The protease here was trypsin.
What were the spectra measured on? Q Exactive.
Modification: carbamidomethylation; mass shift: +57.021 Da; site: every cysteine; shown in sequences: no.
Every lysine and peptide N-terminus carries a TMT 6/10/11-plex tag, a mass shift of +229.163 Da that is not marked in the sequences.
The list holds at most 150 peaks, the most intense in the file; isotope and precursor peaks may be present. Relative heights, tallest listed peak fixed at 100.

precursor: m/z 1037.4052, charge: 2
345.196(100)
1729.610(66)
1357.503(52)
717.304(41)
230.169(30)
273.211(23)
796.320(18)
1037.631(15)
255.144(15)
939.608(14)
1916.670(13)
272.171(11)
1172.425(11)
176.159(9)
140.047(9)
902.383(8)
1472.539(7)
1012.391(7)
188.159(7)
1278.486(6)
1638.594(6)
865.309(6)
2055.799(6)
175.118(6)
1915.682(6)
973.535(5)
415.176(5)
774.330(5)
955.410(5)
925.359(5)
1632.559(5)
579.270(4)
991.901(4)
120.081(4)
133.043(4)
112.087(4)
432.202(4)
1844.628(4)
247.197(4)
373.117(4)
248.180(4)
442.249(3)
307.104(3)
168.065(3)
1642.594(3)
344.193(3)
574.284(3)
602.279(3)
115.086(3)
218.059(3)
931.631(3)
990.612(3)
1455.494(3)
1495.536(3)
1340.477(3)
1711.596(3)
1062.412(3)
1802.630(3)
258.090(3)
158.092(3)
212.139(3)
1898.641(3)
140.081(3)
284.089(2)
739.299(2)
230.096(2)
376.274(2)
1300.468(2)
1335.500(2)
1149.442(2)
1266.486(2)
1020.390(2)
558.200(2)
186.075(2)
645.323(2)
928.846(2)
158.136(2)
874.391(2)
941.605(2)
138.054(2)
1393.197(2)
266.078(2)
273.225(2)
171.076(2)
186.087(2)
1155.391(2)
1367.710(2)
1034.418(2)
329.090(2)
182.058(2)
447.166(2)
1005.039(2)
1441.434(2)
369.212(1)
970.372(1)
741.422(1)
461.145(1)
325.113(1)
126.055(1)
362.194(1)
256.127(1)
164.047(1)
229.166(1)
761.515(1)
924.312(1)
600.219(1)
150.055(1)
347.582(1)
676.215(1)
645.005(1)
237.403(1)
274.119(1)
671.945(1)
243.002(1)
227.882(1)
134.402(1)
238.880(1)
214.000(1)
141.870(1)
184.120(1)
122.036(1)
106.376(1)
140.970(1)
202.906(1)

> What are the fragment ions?
y1 +R = 175.118, y2 +P = 272.171, y3 +C = 432.202, y4 +F = 579.270, y5 +C = 739.299, y6 +G = 796.320, y7 +E = 925.359, y8 +S = 1012.391, y9 +C = 1172.425, y10 +Q = 1300.468, y11 +G = 1357.503, y12 +D = 1472.539, y13 +C = 1632.559, y14 +P = 1729.610, y14(2+) = 865.309, b1 +D = 345.196, b2 +P = 442.249, b3 +C = 602.279, b4 +D = 717.304, b5 +G = 774.330, b6 +Q = 902.383, b7 +C = 1062.412, b8 +S = 1149.442, b9 +E = 1278.486, b10 +G = 1335.500, b11 +C = 1495.536, b12 +F = 1642.594, b13 +C = 1802.630, y1-17 = 158.092, y2-17 = 255.144, y3-17 = 415.176, y9-17 = 1155.391, y11-17 = 1340.477, y12-17 = 1455.494, y14-18 = 1711.596, a3 = 574.284, a6 = 874.391, a7 = 1034.418, int(GQ) = 186.087, int(GC) = 218.059, int(PC-28) = 230.096, int(PC) = 258.090, int(PCD) = 373.117, int(CDGQ) = 461.145, imm(R-17) = 112.087, imm(F) = 120.081, imm(C(cam)) = 133.043, intact tag = 230.169

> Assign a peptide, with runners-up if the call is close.
DPCDGQCSEGCFCPR - near certain

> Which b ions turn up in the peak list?
b1, b2, b3, b4, b5, b6, b7, b8, b9, b10, b11, b12 and b13.

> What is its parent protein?
VWFC domain-containing protein (NEMVEDRAFT_v1g244261, A7SC95), residues 503 to 517.

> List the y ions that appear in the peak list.
y1, y2, y3, y4, y5, y6, y7, y8, y9, y10, y11, y12, y13 and y14.

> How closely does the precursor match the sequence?
Referenced to the computed m/z of 1037.4079, the error is -2.6 ppm.